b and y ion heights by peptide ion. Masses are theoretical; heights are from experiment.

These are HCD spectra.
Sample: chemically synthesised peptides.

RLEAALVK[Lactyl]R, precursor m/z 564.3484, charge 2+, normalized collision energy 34
(175.119,100) (y1+)|(375.235,11) (y2+)|(399.235,14) (b3+)|(541.309,11) (b5+)|(654.393,30) (b6+)|(658.425,5) (y5+)|(729.462,33) (y6+)|(753.462,47) (b7+)|
(858.504,24) (y7+)|(953.578,31) (b8+)|(971.588,51) (y8+)

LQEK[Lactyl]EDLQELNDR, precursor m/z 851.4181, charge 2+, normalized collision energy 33
(175.119,74) (y1+)|(242.150,5) (b2+)|(290.146,17) (y2+)|(371.193,7) (b3+)|(404.189,45) (y3+)|(517.273,46) (y4+)|(646.315,61) (y5+)|(774.374,78) (y6+)|
(887.458,100) (y7+)|(1298.647,7) (b10+)

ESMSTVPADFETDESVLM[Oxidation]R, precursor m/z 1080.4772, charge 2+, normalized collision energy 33
(175.119,12) (y1+)|(217.082,14) (b2+)|(348.122,8) (b3+)|(435.154,4) (b4+)|(435.238,6) (y3+)|(621.339,9) (y5+)|(750.381,13) (y6+)|(763.346,12) (y13++)|
(865.408,5) (y7+)|(966.456,10) (y8+)|(1095.499,6) (y9+)|(1242.567,16) (y10+)|(1357.594,6) (y11+)|(1525.684,100) (y13+)

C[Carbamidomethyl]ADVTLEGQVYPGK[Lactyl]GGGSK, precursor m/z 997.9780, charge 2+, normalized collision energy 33
(147.113,2) (y1+)|(291.166,2) (y3+)|(348.188,4) (y4+)|(405.209,18) (y5+)|(605.325,5) (y6+)|(662.347,7) (y7+)|(759.400,100) (y8+)|(846.366,3) (b8+)|
(922.463,33) (y9+)|(1021.531,10) (y10+)|(1149.590,2) (y11+)|(1206.611,19) (y12+)|(1335.654,10) (y13+)|(1448.738,6) (y14+)|(1549.786,7) (y15+)

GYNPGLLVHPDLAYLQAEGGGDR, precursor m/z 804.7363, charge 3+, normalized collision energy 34
(175.119,18) (y1+)|(221.092,38) (b2+)|(290.146,2) (y2+)|(335.135,12) (b3+)|(347.167,2) (y3+)|(404.189,6) (y4+)|(432.188,1) (b4+)|(451.720,1) (y9++)|
(461.210,42) (y5+)|(489.209,1) (b5+)|(590.253,32) (y6+)|(602.293,1) (b6+)|(661.290,58) (y7+)|(674.356,1) (b13++)|(731.352,5) (y14++)|(789.349,51) (y8+)|
(799.882,14) (y15++)|(849.416,2) (y16++)|(902.433,29) (y9+)|(905.958,4) (y17++)|(951.505,3) (b9+)|(962.500,3) (y18++)|(991.010,6) (y19++)|(1039.537,43) (y20++)|
(1065.496,23) (y10+)|(1096.558,6) (y21++)|(1136.533,14) (y11+)|(1163.584,3) (b11+)|(1249.617,19) (y12+)|(1276.668,1) (b12+)|(1347.706,3) (b13+)|(1364.644,10) (y13+)|
(1461.697,100) (y14+)|(1510.769,4) (b14+)|(1598.756,26) (y15+)|(1697.824,5) (y16+)

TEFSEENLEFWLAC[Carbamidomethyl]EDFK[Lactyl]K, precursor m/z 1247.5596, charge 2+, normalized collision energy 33
(147.113,31) (y1+)|(231.098,100) (b2+)|(347.229,74) (y2+)|(494.297,55) (y3+)|(594.241,21) (b5+)|(609.324,40) (y4+)|(738.367,47) (y5+)

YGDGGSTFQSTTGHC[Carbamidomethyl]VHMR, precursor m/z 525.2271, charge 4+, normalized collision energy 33
(175.119,32) (y1+)|(221.092,15) (b2+)|(299.471,2) (y7+++)|(306.159,23) (y2+)|(333.153,2) (y8+++)|(336.119,10) (b3+)|(351.662,3) (y5++)|(366.836,3) (y9+++)|
(393.140,4) (b4+)|(420.192,35) (y6++)|(443.218,41) (y3+)|(448.703,36) (y7++)|(450.162,10) (b5+)|(499.226,46) (y8++)|(537.194,4) (b6+)|(542.287,29) (y4+)|
(549.750,34) (y9++)|(550.249,18) (y14+++)|(569.256,2) (y15+++)|(593.266,100) (y10++)|(638.242,13) (b7+)|(657.296,27) (y11++)|(702.317,80) (y5+)|(730.830,18) (y12++)|
(781.354,6) (y13++)|(785.310,2) (b8+)|(824.870,3) (y14++)|(839.376,24) (y6+)|(853.380,2) (y15++)|(881.891,2) (y16++)|(896.398,40) (y7+)|(913.369,2) (b9+)|
(997.445,28) (y8+)|(1098.493,13) (y9+)|(1185.525,13) (y10+)|(1313.584,2) (y11+)

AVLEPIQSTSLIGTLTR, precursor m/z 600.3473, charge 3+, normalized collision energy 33
(171.113,31) (b2+)|(175.119,23) (y1+)|(276.167,8) (y2+)|(284.197,16) (b3+)|(389.251,6) (y3+)|(413.239,7) (b4+)|(490.298,14) (y4+)|(547.320,100) (y5+)|
(660.404,54) (y6+)|(773.488,11) (y7+)|(860.520,21) (y8+)|(939.515,3) (b9+)|(961.568,11) (y9+)|(1026.547,4) (b10+)|(1048.600,14) (y10+)|(1176.658,10) (y11+)

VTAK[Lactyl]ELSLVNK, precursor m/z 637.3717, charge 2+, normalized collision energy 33
(147.113,19) (y1+)|(201.123,67) (b2+)|(261.156,70) (y2+)|(272.160,27) (b3+)|(360.224,30) (y3+)|(472.277,9) (b4+)|(473.308,18) (y4+)|(501.795,31) (y8++)|
(537.314,8) (y9++)|(560.340,45) (y5+)|(587.838,4) (y10++)|(601.319,9) (b5+)|(673.424,49) (y6+)|(714.403,6) (b6+)|(801.435,2) (b7+)|(802.467,100) (y7+)|
(914.519,4) (b8+)|(1002.583,52) (y8+)|(1073.620,67) (y9+)|(1174.668,19) (y10+)